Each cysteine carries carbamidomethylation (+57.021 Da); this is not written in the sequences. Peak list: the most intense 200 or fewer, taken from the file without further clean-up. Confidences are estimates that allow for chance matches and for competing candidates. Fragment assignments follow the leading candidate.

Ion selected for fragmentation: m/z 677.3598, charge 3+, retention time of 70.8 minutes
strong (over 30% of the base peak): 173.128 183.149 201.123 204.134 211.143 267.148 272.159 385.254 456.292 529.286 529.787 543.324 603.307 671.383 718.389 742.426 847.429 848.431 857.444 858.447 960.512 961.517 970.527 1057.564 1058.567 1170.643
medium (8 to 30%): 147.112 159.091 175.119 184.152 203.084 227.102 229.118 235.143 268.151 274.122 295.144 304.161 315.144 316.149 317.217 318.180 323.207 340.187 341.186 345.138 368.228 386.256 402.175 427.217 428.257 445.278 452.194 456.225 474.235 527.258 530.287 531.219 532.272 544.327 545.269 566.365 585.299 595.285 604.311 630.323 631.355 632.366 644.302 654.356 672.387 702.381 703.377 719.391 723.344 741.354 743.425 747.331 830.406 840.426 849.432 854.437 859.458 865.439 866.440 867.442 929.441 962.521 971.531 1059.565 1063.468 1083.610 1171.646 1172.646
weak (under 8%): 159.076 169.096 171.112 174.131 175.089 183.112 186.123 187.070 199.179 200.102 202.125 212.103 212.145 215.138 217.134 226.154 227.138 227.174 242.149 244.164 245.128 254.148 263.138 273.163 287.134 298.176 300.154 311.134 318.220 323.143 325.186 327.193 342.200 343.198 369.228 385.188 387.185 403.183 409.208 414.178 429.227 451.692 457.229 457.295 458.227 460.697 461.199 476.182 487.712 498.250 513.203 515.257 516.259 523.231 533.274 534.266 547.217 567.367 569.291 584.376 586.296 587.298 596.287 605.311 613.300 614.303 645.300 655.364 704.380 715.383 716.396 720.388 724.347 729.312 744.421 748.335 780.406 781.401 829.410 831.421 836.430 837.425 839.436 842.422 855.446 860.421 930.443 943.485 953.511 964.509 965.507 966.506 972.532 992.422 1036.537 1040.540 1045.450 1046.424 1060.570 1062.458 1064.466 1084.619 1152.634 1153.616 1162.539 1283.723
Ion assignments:
175.12 y(1) +R
385.25 y(3) +PL
456.29 y(4) +A
543.32 y(5) +S
671.38 y(6) +Q
857.44 y(8) +DA
429.23 y(8) 2+
970.53 y(9) +L
1083.61 y(10) +L
1170.64 y(11) +S
1283.72 y(12) +I
201.12 b(2) +SL
272.16 b(3) +A
474.24 b(5) +MA
545.27 b(6) +A
747.33 b(8) +SD
860.42 b(9) +I
368.23 y(3)-NH3
654.36 y(6)-NH3
327.19 y(6)-H2O 2+
839.44 y(8)-H2O
840.43 y(8)-NH3
953.51 y(9)-NH3
1152.63 y(11)-H2O
1153.62 y(11)-NH3
183.11 b(2)-H2O
254.15 b(3)-H2O
385.19 b(4)-H2O
456.23 b(5)-H2O
527.26 b(6)-H2O
929.44 b(10)-H2O
173.13 a(2)
244.16 a(3)
159.08 internal AS
169.10 internal AP
175.09 internal AM-CO
183.15 internal PL-CO
187.07 internal DA
199.18 internal LL-CO
200.10 internal AQ
203.08 internal AM
211.14 internal PL
227.17 internal LL
229.12 internal DI
274.12 internal AMA
287.13 internal AQS
300.15 internal LDA
316.15 internal SDI
342.20 internal LLD
345.14 internal AASD
387.19 internal ASDI
403.18 internal SDIS
174.13 a(2) M+1
184.15 internal PL-CO M+1
202.13 b(2) M+1
212.15 internal PL M+1
273.16 b(3) M+1
369.23 y(3)-NH3 M+1
386.26 y(3) M+1
457.23 b(5)-H2O M+1
457.30 y(4) M+1
544.33 y(5) M+1
655.36 y(6)-NH3 M+1
672.39 y(6) M+1
748.34 b(8) M+1
858.45 y(8) M+1
859.46 y(8) M+2
930.44 b(10)-H2O M+1
971.53 y(9) M+1
972.53 y(9) M+2
1084.62 y(10) M+1
1171.65 y(11) M+1
1172.65 y(11) M+2
Best hit: SLAMAASDISLLDAQSAPLR
Est. probability: 99%
Next best: -
Chemical formula: C86H148N24O30S; Precursor mass error: +3.0 ppm; Explained intensity: 43%; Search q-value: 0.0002; Neutral mass: 2029.058 Da; Specificity: one end was not made by the enzyme; Order taken from the database: S1-L2, M4-A5, S7-D8, D13-A14, P18-L19

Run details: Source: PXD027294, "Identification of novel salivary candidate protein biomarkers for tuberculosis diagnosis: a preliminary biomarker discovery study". The material is from Homo sapiens. Recorded for this sample: material: saliva. Digestion: trypsin. Spectra were acquired by HCD fragmentation; the instrument was Q Exactive.